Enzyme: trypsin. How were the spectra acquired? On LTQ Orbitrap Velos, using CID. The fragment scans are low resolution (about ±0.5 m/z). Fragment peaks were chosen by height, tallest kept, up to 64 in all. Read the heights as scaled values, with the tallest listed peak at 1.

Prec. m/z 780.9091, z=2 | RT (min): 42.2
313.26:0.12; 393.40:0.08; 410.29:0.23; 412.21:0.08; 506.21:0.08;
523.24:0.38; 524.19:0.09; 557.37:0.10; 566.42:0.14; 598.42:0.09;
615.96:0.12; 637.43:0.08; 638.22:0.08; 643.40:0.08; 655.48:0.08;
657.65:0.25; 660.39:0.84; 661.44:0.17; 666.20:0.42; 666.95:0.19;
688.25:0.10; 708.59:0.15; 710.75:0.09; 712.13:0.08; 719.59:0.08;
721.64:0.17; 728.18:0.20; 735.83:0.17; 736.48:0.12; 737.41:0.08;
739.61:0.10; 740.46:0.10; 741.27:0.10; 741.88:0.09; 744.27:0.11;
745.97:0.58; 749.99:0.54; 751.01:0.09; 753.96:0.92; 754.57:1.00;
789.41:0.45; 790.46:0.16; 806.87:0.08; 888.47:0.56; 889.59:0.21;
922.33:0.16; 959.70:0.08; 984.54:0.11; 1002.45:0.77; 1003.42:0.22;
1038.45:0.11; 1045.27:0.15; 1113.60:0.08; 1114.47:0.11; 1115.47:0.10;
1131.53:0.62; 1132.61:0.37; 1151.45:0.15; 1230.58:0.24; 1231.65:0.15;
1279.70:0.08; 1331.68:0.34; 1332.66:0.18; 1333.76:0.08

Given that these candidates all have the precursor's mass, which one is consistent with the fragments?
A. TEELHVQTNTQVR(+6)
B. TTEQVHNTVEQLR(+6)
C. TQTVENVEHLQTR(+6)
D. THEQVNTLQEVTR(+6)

C, namely TQTVENVEHLQTR(+6). b and y ions matched in the spectrum: 1 for A, 3 for B, 15 for C and 4 for D.

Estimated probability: 0.99
Peak identities: 410.29 y3; 412.21 b4-H2O; 506.21 y4-NH3; 523.24 y4; 524.19 y4 M+1; 566.42 y9++; 615.96 y10++; 643.40 y5-NH3; 660.39 y5; 661.44 y5 M+1; 666.20 y11++; 789.41 y6; 790.46 y6 M+1; 888.47 y7; 889.59 y7 M+1; 984.54 y8-H2O; 1002.45 y8; 1003.42 y8 M+1; 1038.45 b9; 1113.60 y9-H2O; 1131.53 y9; 1132.61 y9 M+1; 1151.45 b10; 1230.58 y10; 1231.65 y10 M+1; 1279.70 b11; 1331.68 y11; 1332.66 y11 M+1